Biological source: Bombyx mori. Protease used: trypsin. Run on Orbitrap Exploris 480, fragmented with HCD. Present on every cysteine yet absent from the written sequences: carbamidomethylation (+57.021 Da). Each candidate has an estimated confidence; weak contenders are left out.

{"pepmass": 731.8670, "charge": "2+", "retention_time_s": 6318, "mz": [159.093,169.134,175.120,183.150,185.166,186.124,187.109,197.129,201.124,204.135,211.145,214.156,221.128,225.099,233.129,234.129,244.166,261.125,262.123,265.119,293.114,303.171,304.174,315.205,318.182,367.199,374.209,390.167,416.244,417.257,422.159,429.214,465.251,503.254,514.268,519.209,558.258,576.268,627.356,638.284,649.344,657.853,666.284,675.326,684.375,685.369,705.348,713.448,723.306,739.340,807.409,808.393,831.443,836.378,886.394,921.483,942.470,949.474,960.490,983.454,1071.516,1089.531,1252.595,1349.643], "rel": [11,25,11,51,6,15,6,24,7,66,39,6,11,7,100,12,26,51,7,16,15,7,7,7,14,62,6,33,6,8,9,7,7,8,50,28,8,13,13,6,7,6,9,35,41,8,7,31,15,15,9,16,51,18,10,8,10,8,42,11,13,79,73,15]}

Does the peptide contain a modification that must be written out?
Nope.

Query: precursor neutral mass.
1461.719 Da, obtained as 2 × (m/z − 1.00728).

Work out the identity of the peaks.
y2 (204.14), y3 (367.20), y4 (514.27), y5 (627.36), y6 (684.38), y7 (831.44), y8 (960.49), y9 (1089.53), y10 (1252.60), y11 (1349.64), y11++ (675.33), b2 (211.15), b3 (374.21), b4 (503.25), b7 (836.38), b8 (949.47), y2-H2O (186.12), y2-NH3 (187.11), y8-H2O (942.47), y9-H2O (1071.52), a2 (183.15), a7 (808.39), int. PY-CO (233.13), int. PY (261.13), int. YE-CO (265.12), int. YE (293.11), int. FGL (318.18), int. PYE (390.17), int. YEE (422.16), int. FGLF (465.25), int. PYEE (519.21), int. PYEEF (666.28), int. PYEEFG (723.31)

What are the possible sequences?
LPYEEFGLFYGK, 99%

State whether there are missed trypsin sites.
Zero.